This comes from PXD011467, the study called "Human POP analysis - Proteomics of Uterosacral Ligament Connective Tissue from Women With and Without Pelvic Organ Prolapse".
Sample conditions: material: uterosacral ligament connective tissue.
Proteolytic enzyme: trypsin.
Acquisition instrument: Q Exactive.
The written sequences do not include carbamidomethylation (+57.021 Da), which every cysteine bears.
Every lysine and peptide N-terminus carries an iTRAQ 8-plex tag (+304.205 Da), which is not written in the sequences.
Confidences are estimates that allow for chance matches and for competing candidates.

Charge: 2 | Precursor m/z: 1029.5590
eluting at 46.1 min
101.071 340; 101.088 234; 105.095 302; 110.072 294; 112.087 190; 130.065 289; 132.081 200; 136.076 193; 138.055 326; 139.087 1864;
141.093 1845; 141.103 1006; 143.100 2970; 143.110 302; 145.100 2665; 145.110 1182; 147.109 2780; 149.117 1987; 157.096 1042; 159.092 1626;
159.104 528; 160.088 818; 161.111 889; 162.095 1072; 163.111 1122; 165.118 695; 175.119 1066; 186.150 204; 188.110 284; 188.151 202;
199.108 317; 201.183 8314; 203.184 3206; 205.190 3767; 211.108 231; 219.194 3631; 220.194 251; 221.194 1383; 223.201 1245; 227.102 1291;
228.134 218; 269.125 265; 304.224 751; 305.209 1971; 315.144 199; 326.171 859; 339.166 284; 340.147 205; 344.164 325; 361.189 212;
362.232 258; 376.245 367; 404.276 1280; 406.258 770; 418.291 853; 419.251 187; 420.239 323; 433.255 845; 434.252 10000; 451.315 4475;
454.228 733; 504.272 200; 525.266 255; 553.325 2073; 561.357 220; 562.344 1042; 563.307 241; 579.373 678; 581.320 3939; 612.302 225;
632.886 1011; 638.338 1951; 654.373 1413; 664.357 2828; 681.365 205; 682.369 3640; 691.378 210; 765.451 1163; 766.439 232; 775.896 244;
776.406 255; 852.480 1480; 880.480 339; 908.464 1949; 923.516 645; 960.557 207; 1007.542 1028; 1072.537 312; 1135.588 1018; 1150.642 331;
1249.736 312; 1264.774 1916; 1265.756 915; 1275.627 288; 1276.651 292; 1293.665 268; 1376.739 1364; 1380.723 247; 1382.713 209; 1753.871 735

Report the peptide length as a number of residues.
Residue count: 12.

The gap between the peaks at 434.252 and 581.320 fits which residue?
Gap: 147.068 | Match: phenylalanine (F) | Residue mass: 147.068

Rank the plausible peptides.
EFTPEVQASWQK - 99%

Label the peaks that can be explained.
y_1: 451.32
y_2: 579.37
y_3: 765.45
y_4: 852.48
y_5: 923.52
y_7: 1150.64
y_9: 1376.74
b_1: 434.25
b_2: 581.32
b_3: 682.37
b_5: 908.46
b_7: 1135.59
b_9: 1293.67
y_2-NH3: 562.34
b_2-H2O: 563.31
b_3-H2O: 664.36
a_1: 406.26
a_2: 553.33
a_3: 654.37
internal PEV: 326.17
internal PEVQ: 454.23
internal PEVQA: 525.27
Q immonium: 101.07
W immonium: 159.09
intact tag: 305.21

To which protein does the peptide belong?
Hemoglobin subunit gamma-2 (HBG2, P69892), residues 122 to 133; it is shared, with other genes numbering 1.

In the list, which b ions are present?
b1, b2, b3, b5, b7 and b9.

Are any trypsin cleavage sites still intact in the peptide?
There are none.